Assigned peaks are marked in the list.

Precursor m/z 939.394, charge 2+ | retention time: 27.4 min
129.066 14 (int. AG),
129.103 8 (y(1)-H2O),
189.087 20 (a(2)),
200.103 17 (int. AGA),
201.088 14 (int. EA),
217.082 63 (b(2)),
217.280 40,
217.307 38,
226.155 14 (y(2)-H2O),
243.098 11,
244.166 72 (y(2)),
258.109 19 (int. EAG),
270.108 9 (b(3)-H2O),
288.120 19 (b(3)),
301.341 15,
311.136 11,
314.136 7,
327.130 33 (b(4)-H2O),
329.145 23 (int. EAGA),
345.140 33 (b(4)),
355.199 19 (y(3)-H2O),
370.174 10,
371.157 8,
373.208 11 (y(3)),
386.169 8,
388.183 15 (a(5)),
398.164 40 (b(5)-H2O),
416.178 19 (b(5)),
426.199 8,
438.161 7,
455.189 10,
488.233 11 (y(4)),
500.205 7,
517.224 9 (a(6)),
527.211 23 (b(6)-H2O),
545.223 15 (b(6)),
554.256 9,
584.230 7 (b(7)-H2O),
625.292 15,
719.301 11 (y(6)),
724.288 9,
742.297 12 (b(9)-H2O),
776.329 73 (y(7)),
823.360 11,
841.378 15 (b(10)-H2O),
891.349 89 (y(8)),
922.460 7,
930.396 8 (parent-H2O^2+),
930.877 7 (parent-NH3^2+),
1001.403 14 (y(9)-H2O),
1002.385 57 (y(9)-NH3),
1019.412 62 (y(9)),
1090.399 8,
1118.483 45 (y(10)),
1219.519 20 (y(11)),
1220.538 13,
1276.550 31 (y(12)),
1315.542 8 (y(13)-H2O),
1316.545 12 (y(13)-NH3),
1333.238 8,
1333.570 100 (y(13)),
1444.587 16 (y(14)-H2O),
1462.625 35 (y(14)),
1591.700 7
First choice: SEAGAEGGTVQN[Deamidated]GCQDEPK, 99%
Mods: deamidation on N12
Molecular formula: C73H116N22O34S
Explained intensity: 81%
Bonds covered: 15 of 18
Protein's organism: Mus musculus

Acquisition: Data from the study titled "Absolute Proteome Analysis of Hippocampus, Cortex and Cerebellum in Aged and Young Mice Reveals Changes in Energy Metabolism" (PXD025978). The sample was prepared from Mus musculus. Conditions of this sample: strain: C57BL/10J; extract: SDS lysate, MED FASP LysC and trypsin digest. Digestion of the proteins employed trypsin. Fragmentation by HCD; spectra measured on Q Exactive HF.